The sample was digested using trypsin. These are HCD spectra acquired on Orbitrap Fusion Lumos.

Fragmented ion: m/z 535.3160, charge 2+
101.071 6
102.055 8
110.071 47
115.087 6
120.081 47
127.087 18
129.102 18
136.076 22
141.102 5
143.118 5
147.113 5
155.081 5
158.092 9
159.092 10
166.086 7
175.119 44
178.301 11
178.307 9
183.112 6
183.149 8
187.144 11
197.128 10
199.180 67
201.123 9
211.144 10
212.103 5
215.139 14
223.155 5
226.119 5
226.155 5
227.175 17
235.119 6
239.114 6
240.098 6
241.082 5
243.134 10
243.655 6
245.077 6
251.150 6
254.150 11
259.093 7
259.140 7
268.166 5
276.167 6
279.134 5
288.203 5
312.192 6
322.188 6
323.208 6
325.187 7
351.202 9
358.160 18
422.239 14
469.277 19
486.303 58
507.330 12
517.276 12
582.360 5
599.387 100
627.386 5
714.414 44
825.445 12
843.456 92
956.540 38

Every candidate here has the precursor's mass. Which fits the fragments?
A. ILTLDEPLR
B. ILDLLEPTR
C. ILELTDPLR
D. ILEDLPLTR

D, which is ILEDLPLTR. Matching the b and y ions to the spectrum gives 6 for A, 6 for B, 7 for C and 9 for D.

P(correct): 0.99
Fragment annotation: y_1 at 175.119; y_2 at 276.167; y_4 at 486.303; y_4^2 at 243.655; y_5 at 599.387; y_6 at 714.414; y_7 at 843.456; y_8 at 956.540; b_2 at 227.175; y_1-17 at 158.092; y_2-17 at 259.140; y_4-17 at 469.277; y_5-17 at 582.360; y_7-18 at 825.445; a_2 at 199.180; int. LP-28 at 183.149; int. LT-28 at 187.144; int. LT-18 at 197.128; int. LP at 211.144; int. LT at 215.139; int. LE at 243.134; int. ED at 245.077; int. PLT at 312.192; int. LED at 358.160; imm E at 102.055